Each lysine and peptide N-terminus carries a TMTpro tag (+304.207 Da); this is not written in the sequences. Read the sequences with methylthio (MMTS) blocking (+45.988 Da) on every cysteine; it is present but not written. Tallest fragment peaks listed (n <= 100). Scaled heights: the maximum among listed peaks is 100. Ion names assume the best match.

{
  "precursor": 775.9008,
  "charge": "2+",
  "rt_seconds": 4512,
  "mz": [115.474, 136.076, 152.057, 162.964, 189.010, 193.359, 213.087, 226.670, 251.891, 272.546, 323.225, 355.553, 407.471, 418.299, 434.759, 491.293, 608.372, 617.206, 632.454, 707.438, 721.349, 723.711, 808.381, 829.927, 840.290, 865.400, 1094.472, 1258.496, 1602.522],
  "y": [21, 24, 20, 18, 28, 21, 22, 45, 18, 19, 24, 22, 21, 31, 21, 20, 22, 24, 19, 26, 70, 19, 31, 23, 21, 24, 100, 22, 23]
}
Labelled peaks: b1 +W = 491.293 | b3 +DD = 721.349 | b4 +S = 808.381 | b5 +G = 865.400 | b7 +ND = 1094.472
Top hit: WDDSGNDIIVL, very strong, 99%
Mods: only the fixed ones
Chemical formula: C63[13C]7H108N14[15N]2O23
Theoretical neutral mass: 1549.7949 Da
Backbone bonds with an ion: 5 of 10
Precursor neutral mass: 1549.787 Da

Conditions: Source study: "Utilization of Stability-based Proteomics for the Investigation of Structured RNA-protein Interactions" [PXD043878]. Organism(s): Homo sapiens. Sample details: strain: LNCaP; material: nuclear lysate. Cleaved with trypsin. Tandem mass spectra were obtained on Orbitrap Exploris 480 by means of HCD fragmentation.